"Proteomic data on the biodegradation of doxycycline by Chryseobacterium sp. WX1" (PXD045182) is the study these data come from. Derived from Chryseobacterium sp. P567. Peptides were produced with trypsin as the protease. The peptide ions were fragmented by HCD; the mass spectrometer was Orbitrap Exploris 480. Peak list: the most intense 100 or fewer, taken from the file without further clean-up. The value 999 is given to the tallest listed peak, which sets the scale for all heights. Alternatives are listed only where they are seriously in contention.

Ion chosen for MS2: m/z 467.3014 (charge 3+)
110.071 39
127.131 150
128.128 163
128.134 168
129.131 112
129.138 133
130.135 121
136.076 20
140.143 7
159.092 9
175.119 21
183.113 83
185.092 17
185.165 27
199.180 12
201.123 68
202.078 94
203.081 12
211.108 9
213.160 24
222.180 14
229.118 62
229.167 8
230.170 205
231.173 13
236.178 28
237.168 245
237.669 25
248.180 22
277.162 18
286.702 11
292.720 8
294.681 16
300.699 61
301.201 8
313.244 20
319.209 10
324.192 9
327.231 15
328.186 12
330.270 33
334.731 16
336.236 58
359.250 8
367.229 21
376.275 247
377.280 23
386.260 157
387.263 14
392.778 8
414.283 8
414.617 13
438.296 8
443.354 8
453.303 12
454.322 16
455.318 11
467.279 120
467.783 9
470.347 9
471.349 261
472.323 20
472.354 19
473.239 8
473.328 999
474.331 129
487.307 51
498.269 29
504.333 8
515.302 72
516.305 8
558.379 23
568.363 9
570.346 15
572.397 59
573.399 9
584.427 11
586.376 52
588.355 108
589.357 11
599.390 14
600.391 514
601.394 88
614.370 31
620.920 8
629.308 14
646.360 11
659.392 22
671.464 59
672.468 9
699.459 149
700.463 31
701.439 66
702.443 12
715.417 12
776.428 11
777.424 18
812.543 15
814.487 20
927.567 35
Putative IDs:
  LK(tmt)EVLDPK(tmt): 99%
Modified residues: a TMT 6/10/11-plex tag on K2 and a TMT 6/10/11-plex tag on K8; Theoretical neutral mass: 1398.8852 Da; Matched intensity: 79%; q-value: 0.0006; Neutral mass: 1398.882 Da; Residues whose order the peaks leave open: L1-K2
Explained peaks: 127.131 (tag reporter) | 128.128 (tag reporter) | 128.134 (tag reporter) | 129.131 (tag reporter) | 129.138 (tag reporter) | 130.135 (tag reporter) | 185.165 (int. VL-CO) | 201.123 (int. EV-CO) | 211.108 (int. EV-H2O) | 213.160 (int. VL) | 229.118 (int. EV) | 230.170 (cleaved tag) | 231.173 (cleaved tag 13C) | 236.178 (b2 2+) | 237.168 (y2 2+) | 237.669 (y2 2+ 13C) | 294.681 (y3 2+) | 300.699 (b3 2+) | 301.201 (b3 2+ 13C) | 328.186 (int. VLD) | 359.250 (y1-NH3) | 376.275 (y1) | 377.280 (y1 13C) | 443.354 (a2) | 454.322 (b2-NH3) | 455.318 (y2-H2O) | 471.349 (b2) | 472.354 (b2 13C) | 473.328 (y2) | 474.331 (y2 13C) | 487.307 (int. K(tmt)E) | 568.363 (int. K(tmt)EV-H2O) | 570.346 (y3-H2O) | 572.397 (a3) | 573.399 (a3 13C) | 586.376 (int. K(tmt)EV) | 588.355 (y3) | 589.357 (y3 13C) | 600.391 (b3) | 601.394 (b3 13C) | 671.464 (a4) | 672.468 (a4 13C) | 699.459 (b4) | 700.463 (b4 13C) | 701.439 (y4) | 702.443 (y4 13C) | 812.543 (b5) | 927.567 (b6)